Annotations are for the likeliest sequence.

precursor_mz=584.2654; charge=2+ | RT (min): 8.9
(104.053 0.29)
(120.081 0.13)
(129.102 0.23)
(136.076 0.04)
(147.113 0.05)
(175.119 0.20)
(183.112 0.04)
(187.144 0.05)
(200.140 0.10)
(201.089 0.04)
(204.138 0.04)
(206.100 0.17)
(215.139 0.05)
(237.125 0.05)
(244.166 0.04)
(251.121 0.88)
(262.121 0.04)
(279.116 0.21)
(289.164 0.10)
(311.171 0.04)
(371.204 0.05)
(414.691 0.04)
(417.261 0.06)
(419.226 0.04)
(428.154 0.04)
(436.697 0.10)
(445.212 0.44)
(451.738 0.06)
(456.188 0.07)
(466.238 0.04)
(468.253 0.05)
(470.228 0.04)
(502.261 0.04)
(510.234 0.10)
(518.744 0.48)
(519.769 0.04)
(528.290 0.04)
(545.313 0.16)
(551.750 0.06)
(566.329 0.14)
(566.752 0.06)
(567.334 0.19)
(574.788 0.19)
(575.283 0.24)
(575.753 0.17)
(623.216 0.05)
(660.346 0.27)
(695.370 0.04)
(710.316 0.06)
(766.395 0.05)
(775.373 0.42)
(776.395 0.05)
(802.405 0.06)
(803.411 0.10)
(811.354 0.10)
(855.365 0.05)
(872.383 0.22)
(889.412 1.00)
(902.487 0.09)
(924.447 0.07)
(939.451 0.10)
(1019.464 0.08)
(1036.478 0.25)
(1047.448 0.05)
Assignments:
y1 +R 175.119
y2 +N 289.164
y3 +K 417.261
y4 +Q 545.313
y5 +D 660.346
y6 +D 775.373
y7 +N 889.412
y7++ 445.212
y8 +F 1036.478
y8++ 518.744
b2 +MF 279.116
b5 +NDD 623.216
y4-NH3 528.290
y7-NH3 872.383
y7-NH3++ 436.697
y8-NH3 1019.464
y8-NH3++ 510.234
a2 251.121
precursor-NH3++ 575.753
FN internal 262.121
QKN internal 371.204
imm(M) 104.053
imm(F) 120.081
Plausible peptides:
1. MFNDDQKNR (99%)
Modifications: none | Error: +2.0 ppm | Bonds covered: 8 of 8 | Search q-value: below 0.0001 | Species: Cellulophaga lytica

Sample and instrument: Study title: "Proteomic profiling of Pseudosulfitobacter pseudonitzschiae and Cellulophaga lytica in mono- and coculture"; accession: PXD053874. The study covers Cellulophaga lytica and Pseudosulfitobacter pseudonitzschiae. Sample conditions: material: cells from agar colonies; medium: RMAR agar (1.2% agar). Digestion enzyme: trypsin. Instrument and fragmentation method: Orbitrap Exploris 480, HCD.